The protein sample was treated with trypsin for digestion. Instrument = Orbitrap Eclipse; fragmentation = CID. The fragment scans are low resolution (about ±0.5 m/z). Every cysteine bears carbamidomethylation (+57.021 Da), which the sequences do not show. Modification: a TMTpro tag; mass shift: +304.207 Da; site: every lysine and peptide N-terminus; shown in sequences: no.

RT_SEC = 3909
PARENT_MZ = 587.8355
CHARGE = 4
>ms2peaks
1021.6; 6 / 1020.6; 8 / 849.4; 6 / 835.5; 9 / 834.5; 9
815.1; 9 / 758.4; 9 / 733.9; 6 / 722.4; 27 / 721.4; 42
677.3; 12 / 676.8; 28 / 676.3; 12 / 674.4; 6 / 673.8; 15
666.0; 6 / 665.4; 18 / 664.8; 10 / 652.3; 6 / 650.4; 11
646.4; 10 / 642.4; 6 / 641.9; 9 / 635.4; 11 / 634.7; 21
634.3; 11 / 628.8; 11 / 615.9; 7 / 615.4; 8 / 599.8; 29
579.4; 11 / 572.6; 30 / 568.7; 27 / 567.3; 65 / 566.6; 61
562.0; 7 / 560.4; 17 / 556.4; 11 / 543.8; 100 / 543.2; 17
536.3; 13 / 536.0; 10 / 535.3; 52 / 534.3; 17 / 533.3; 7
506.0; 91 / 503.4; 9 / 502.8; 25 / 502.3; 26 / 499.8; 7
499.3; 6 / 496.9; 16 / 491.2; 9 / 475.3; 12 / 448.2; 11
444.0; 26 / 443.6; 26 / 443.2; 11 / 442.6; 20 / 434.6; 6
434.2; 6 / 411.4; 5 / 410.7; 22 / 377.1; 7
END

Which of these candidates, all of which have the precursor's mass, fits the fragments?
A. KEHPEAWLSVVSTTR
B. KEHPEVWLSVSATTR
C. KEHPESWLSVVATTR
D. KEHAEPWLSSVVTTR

(B)
Matched b and y ions: 9 for A, 19 for B, 12 for C and 5 for D.

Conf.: 99%
Ions assigned: 377.1 y3, 448.2 y4, 506.0 b7+++, 535.3 y5, 543.8 b8+++, 560.4 y10++, 615.4 b5++, 634.3 y6, 721.4 y7, 834.5 y8, 1020.6 y9, 1021.6 y9 isotope